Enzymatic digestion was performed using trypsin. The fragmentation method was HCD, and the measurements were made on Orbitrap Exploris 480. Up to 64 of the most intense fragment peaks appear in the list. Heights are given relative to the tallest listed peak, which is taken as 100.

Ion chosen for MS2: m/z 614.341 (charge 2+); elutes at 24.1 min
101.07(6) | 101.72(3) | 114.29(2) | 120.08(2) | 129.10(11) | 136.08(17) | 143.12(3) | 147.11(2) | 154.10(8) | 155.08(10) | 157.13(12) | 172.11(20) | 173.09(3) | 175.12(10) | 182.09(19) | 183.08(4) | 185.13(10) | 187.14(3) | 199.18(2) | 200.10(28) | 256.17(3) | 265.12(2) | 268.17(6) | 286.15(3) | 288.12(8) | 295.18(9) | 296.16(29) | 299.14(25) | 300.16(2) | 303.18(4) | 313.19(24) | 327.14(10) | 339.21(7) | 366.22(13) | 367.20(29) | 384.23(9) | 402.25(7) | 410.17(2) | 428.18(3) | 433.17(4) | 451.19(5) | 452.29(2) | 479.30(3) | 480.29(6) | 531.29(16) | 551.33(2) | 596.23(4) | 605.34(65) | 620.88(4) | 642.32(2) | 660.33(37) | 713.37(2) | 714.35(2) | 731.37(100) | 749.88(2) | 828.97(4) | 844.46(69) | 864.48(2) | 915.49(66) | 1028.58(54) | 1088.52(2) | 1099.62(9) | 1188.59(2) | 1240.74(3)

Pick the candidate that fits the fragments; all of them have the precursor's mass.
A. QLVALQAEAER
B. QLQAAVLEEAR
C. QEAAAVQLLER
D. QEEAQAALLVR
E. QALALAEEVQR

Answer: E
Matched b and y ions stand at 2 for A, 2 for B, 2 for C, 2 for D and 13 for E.

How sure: high
Marked peaks:
101.07  a1
157.13  int AL-CO
172.11  a2
175.12  y1
182.09  b2-H2O
183.08  b2-NH3
185.13  int AL
200.10  b2
256.17  int ALA
295.18  b3-H2O
296.16  b3-NH3
303.18  y2
313.19  b3
366.22  b4-H2O
367.20  b4-NH3
384.23  b4
402.25  y3
479.30  b5-H2O
480.29  b5-NH3
531.29  y4
605.34  parent-H2O²⁺
642.32  y5-H2O
660.33  y5
713.37  y6-H2O
714.35  y6-NH3
731.37  y6
844.46  y7
915.49  y8
1028.58  y9
1099.62  y10